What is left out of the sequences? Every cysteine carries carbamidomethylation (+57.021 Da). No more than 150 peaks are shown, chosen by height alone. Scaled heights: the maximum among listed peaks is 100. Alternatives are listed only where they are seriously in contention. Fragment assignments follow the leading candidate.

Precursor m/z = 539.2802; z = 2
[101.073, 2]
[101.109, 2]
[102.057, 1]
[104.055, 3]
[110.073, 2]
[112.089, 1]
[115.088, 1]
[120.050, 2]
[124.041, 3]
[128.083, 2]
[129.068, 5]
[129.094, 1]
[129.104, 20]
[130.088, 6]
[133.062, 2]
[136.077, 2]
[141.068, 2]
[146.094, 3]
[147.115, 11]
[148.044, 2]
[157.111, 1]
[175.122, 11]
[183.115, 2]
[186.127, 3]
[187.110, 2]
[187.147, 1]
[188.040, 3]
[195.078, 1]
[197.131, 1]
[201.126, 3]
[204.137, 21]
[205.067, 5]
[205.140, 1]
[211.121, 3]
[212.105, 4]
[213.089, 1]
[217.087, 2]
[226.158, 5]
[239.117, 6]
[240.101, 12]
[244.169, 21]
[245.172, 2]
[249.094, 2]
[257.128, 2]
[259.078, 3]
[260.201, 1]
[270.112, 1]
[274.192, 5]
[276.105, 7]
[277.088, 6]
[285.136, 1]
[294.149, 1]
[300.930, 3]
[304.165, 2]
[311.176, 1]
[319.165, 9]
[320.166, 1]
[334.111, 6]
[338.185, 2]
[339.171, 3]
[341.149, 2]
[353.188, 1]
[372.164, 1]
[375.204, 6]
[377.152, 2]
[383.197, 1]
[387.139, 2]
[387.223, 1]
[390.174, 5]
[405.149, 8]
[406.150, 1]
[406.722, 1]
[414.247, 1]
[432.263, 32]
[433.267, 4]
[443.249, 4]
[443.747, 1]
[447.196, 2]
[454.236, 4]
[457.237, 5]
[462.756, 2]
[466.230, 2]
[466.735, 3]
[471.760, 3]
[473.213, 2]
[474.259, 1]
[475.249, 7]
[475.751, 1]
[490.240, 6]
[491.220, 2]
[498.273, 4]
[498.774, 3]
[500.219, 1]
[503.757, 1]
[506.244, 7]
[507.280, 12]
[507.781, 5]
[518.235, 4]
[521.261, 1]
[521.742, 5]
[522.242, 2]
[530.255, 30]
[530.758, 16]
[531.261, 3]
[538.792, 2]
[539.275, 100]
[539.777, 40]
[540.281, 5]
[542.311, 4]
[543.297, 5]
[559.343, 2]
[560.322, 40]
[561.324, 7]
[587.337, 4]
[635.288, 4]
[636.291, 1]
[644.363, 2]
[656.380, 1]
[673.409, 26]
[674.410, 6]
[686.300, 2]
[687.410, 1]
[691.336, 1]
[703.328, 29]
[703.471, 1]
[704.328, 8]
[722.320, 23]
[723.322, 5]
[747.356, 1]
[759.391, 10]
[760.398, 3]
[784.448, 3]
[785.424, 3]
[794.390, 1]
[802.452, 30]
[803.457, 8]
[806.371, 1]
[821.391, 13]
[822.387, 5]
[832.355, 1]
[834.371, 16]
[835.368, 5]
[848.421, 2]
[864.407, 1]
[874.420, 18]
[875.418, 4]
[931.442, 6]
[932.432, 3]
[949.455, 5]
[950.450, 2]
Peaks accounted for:
560.322,y5+
432.263,y4+
802.452,y7+
673.409,y6+
507.280,parent-CH4SO++
175.122,y1+
803.457,y7+ M+1
405.149,b4+
561.324,y5+ M+1
276.105,b3+
475.249,y8++
674.410,y6+ M+1
334.111,int. GM[Oxidation]E
490.240,a5+
129.068,b2+
543.297,y5-NH3+
274.192,y2+
507.781,parent-CH4SO++ M+1
390.174,int. M[Oxidation]EL
454.236,b5-CH4SO+
443.249,y8-CH4SO++
433.267,y4+ M+1
518.235,b5+
212.105,b3-CH4SO+
542.311,y5-H2O+
784.448,y7-H2O+
104.055,imm(M)
466.735,y8-NH3++
471.760,y9-CH4SO++
785.424,y7-NH3+
101.073,a2+
377.152,a4+
341.149,b4-CH4SO+
447.196,int. GM[Oxidation]EL
387.139,b4-H2O+
414.247,y4-H2O+
157.111,y1-H2O+
372.164,int. M[Oxidation]EL-H2O
500.219,b5-H2O+
112.089,imm(R-NH3)
475.751,y8++ M+1
406.150,b4+ M+1
656.380,y6-NH3+
102.057,imm(E)
443.747,y8-CH4SO++ M+1
503.757,y9++
Plausible peptides:
* AGM[Oxidation]ELQGTVR | 0.99
Monoisotopic mass: 1076.5284 Da
Mass error: +16.1 ppm
Share of listed intensity explained: 32%
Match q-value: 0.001
From protein: Tex family protein (RAK27_02240, A0AAW9K2F2)
Location: 652-661
Taxon: Carnobacterium maltaromaticum

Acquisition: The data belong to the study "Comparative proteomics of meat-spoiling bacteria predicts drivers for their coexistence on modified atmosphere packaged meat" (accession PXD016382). Sample details: material: bacterial cells; medium: meat simulation medium; time: exponential growth phase. The proteins had been digested by trypsin. MS instrument: Q Exactive HF-X | fragmentation: HCD.